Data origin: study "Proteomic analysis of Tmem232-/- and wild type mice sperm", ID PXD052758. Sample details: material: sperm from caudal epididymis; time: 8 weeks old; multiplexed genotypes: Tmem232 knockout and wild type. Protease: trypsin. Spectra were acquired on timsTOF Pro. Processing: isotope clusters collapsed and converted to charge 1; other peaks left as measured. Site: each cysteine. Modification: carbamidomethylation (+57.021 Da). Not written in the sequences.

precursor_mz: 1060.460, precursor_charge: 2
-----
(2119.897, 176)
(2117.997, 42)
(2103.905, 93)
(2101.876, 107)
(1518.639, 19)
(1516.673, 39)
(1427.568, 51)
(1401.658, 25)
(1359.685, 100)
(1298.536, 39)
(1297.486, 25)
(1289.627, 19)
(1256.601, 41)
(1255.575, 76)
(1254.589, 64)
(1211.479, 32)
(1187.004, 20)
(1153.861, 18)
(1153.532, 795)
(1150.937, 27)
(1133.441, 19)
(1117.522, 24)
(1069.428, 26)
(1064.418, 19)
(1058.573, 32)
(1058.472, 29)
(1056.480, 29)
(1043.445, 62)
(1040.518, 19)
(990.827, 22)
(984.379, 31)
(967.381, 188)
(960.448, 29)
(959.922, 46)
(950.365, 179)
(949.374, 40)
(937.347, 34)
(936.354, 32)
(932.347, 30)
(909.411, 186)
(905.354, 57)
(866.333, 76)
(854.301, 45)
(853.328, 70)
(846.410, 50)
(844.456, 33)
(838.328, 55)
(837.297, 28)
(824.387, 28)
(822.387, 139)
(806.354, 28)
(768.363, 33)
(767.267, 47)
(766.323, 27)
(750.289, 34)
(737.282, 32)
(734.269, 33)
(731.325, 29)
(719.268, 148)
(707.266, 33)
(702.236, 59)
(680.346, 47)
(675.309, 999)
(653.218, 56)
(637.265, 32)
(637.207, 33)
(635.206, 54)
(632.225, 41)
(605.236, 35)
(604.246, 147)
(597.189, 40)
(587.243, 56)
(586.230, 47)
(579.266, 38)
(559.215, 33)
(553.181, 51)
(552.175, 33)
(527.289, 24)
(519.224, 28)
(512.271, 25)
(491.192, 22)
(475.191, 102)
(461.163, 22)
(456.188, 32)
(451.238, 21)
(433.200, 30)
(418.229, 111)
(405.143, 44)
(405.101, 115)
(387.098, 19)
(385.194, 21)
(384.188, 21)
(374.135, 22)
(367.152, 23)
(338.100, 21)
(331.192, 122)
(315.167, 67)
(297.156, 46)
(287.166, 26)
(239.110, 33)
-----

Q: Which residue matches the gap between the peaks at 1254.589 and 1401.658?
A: Difference 147.069, in line with phenylalanine (F) (residue mass 147.068).

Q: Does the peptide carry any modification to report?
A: Nope.

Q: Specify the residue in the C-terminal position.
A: K = lysine.

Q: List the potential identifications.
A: NSICEDFTPFSFPCSPSK
Conf.: very strong
Alternatives: none

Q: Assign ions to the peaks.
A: 297.16: b3-18, 315.17: b3, 331.19: y3, 418.23: y4, 475.19: b4, 552.18: internal CEDF, 586.23: b5-18, 604.25: b5, 675.31: y6, 702.24: b6-17, 719.27: b6, 822.39: y7, 866.33: b7, 909.41: y8, 949.37: b8-18, 950.37: b8-17, 959.92: y16^2, 967.38: b8, 1056.48: y9, 1064.42: b9, 1153.53: y10, 1254.59: y11, 1298.54: b11, 1401.66: y12, 1427.57: b12-18, 1516.67: y13, 2119.90: prec

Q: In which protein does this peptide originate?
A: Disintegrin and metalloproteinase domain-containing protein 1b (Adam1b, Q8R534), residues 622 to 639.

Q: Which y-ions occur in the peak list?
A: y3, y4, y6, y7, y8, y9, y10, y11, y12, y13 and y16.

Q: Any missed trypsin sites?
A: No missed cleavages.